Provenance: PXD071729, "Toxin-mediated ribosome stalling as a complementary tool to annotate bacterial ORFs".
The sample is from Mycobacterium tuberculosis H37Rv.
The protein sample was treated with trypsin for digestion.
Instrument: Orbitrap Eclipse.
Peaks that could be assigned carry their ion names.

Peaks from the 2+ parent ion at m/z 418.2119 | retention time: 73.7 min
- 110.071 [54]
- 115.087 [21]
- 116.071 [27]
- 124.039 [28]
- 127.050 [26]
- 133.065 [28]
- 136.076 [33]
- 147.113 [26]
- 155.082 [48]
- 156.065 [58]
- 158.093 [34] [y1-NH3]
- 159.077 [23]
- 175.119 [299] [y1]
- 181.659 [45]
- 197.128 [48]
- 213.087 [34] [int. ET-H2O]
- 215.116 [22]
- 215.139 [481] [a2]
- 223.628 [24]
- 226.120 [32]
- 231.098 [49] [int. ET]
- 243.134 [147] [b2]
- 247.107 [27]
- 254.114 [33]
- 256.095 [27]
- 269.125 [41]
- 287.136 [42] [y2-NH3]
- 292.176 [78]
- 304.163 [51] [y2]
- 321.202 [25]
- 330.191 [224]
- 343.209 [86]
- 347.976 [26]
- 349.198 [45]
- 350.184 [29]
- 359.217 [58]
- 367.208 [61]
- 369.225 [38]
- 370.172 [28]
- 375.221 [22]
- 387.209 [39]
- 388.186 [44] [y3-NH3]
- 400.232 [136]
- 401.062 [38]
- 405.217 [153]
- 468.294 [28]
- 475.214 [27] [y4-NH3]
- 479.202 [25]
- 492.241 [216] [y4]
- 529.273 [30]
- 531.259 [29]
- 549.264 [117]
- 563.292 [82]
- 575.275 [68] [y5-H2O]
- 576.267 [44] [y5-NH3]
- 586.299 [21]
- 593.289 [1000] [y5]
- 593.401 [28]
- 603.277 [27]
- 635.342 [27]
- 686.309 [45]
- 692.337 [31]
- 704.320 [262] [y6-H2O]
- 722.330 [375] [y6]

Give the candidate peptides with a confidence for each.
LETSTER
Match probability: 0.99

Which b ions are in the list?
b2.